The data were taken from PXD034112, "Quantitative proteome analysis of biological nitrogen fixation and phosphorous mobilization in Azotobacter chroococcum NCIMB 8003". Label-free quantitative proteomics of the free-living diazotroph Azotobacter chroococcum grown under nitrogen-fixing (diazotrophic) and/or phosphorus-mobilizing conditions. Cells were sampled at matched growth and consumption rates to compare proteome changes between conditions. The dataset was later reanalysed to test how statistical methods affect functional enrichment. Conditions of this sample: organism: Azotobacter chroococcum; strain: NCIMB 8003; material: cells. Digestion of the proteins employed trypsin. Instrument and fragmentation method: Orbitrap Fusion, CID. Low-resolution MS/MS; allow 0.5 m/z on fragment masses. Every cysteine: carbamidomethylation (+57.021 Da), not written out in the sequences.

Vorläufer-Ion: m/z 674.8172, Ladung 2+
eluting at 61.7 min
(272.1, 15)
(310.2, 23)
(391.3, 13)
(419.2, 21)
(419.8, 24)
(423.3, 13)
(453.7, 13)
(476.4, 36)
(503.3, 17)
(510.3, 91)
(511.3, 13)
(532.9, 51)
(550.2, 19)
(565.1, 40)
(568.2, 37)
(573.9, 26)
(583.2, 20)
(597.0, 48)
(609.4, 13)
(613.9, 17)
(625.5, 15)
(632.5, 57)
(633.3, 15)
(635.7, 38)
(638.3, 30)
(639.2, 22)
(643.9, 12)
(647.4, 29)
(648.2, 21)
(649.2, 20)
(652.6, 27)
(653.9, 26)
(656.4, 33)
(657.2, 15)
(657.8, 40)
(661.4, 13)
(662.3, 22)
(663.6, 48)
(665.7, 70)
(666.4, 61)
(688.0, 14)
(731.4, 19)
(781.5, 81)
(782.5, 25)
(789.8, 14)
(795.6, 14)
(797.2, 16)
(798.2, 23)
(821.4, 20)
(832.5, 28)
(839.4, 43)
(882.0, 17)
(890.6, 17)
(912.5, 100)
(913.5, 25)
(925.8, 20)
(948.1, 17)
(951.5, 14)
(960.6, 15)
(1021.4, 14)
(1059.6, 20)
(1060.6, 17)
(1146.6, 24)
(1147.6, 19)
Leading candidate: SDSFMDGVSIYK (confident, 99%)
Mods: none
Theoretical neutral mass: 1347.6017 Da
Precursor error: +13.5 ppm
Cleavages seen: 9 of 11
Neutral mass: 1347.620 Da
Residues whose order the peaks leave open: S1-D2, Y11-K12
Fragment annotation: 272.1 (b3-H2O) | 310.2 (y2) | 391.3 (y7(2+)) | 419.2 (b4-H2O) | 423.3 (y3) | 510.3 (y4) | 511.3 (y4 M+1) | 550.2 (b5-H2O) | 568.2 (b5) | 573.9 (y10(2+)) | 609.4 (y5) | 665.7 (prec-H2O(2+)) | 666.4 (y6) | 781.5 (y7) | 782.5 (y7 M+1) | 821.4 (b8-H2O) | 839.4 (b8) | 912.5 (y8) | 913.5 (y8 M+1) | 1021.4 (b10-H2O) | 1059.6 (y9) | 1060.6 (y9 M+1) | 1146.6 (y10) | 1147.6 (y10 M+1)